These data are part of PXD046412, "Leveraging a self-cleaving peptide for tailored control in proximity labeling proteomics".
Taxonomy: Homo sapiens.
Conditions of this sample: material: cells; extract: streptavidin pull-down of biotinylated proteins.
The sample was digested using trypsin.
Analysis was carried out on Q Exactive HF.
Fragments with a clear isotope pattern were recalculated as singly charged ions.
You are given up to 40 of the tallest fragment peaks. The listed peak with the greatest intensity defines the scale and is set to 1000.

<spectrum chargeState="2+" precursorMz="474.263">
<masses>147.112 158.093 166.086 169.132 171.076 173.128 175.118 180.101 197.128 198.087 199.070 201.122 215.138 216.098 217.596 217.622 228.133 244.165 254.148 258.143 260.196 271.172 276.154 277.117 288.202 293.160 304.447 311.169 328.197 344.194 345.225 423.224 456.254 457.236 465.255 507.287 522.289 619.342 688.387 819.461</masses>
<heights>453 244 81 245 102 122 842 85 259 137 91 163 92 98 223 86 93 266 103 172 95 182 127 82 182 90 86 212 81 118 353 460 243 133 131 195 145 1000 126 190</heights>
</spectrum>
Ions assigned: 619.342 (y5) | 423.224 (y3) | 147.112 (y1) | 197.128 (int. PV) | 169.132 (int. PV-CO) | 311.169 (b3-H2O) | 507.287 (b5-H2O) | 819.461 (y7) | 258.143 (y2-H2O) | 201.122 (int. SL) | 522.289 (y4) | 198.087 (b2-H2O) | 465.255 (precursor-H2O(2+)) | 276.154 (y2) | 173.128 (int. SL-CO) | 344.194 (int. PVF) | 216.098 (b2) | 199.070 (b2-NH3) | 277.117 (int. FE)
Proposed sequence: QSLPVFEK, 0.99
Modifications: none | Monoisotopic mass: 946.5124 Da | Bond coverage: 7 of 7 | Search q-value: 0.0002